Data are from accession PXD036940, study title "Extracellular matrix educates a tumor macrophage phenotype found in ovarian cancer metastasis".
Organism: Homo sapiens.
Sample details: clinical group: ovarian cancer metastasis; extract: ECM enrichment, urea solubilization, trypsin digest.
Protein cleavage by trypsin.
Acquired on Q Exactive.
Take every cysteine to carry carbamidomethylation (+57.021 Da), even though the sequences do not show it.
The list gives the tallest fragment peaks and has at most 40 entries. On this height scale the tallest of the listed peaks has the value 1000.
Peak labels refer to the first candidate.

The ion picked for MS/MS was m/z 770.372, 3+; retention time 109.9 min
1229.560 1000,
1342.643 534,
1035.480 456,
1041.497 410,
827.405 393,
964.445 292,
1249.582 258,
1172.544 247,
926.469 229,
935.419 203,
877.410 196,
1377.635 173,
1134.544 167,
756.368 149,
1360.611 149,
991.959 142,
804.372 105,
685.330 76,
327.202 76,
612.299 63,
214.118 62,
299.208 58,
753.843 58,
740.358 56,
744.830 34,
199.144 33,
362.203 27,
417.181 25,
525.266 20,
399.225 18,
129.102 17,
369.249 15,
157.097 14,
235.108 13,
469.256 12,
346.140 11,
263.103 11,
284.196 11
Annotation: y3 +SQK = 362.203; y4 +Y = 525.266; y5 +S = 612.299; y6 +Q = 740.358; y7 +H = 877.410; y8 +S = 964.445; y9 +A = 1035.480; y10 +V = 1134.544; y11 +D = 1249.582; y12 +Q = 1377.635; y13^2+ +E = 753.843; y14^2+ +T = 804.372; y16^2+ +DF = 935.419; y17^2+ +L = 991.959; b1 +(carb)-L = 157.097; b2 +G = 214.118; b3 +I = 327.202; y12-NH3 = 1360.611; y13-H2O^2+ = 744.830; a1 = 129.102; a3 = 299.208; internal DF-CO = 235.108; internal DF = 263.103; internal GIL = 284.196; internal GILD = 399.225
Peptide matches: {"(carb)-LGILDFTEQDVASHQSYSQK": 0.80}